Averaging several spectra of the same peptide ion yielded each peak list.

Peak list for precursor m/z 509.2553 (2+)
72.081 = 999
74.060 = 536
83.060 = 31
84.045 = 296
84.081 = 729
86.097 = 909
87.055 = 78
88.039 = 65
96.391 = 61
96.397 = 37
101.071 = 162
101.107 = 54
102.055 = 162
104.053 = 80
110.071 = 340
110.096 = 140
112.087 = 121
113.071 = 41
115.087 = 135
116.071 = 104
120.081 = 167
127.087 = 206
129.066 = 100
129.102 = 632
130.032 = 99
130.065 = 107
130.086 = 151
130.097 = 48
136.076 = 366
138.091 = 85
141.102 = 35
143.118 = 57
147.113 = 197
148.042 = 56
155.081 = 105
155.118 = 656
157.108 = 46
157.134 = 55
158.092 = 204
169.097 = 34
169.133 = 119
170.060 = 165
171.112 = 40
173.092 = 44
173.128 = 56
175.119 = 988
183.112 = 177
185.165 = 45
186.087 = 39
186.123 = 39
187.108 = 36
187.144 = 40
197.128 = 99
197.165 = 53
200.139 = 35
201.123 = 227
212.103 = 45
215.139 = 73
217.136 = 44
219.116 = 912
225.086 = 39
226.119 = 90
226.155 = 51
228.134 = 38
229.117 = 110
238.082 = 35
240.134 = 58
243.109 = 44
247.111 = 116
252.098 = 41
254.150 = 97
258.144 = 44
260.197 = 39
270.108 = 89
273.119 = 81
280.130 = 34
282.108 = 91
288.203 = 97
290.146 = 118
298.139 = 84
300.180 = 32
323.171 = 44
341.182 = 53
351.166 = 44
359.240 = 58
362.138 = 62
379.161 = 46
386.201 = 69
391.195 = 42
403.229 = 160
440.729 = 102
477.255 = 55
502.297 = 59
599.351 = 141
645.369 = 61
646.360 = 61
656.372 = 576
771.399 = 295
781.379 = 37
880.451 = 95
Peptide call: M(ox)VDGPVIDR
Conf.: almost certain
Intensity explained: 43%
Cleavages seen: 7 of 8
Protein: Citrate lyase subunit beta (citE, P0A9I1)
Position in protein: 278-286
Taxon: Escherichia coli
Order taken from the database: M1-V2
Peak annotations:
| m/z | ion |
|---|---|
| 72.08 | immonium V |
| 86.10 | immonium L/I |
| 88.04 | immonium D |
| 104.05 | immonium M |
| 112.09 | immonium R-NH3 |
| 157.11 | y_1-H2O |
| 158.09 | y_1-NH3 |
| 175.12 | y_1 |
| 183.11 | b_2-CH4SO |
| 219.12 | a_2 |
| 247.11 | b_2 |
| 254.15 | internal GPV |
| 270.11 | internal DGP |
| 273.12 | y_2-NH3 |
| 290.15 | y_2 |
| 298.14 | b_3-CH4SO |
| 300.18 | y_5^2+ |
| 362.14 | b_3 |
| 386.20 | y_7^2+ |
| 403.23 | y_3 |
| 477.26 | precursor-CH4SO^2+ |
| 502.30 | y_4 |
| 599.35 | y_5 |
| 656.37 | y_6 |
| 771.40 | y_7 |

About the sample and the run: Taxonomy: Escherichia coli. Fragment ions were generated by HCD.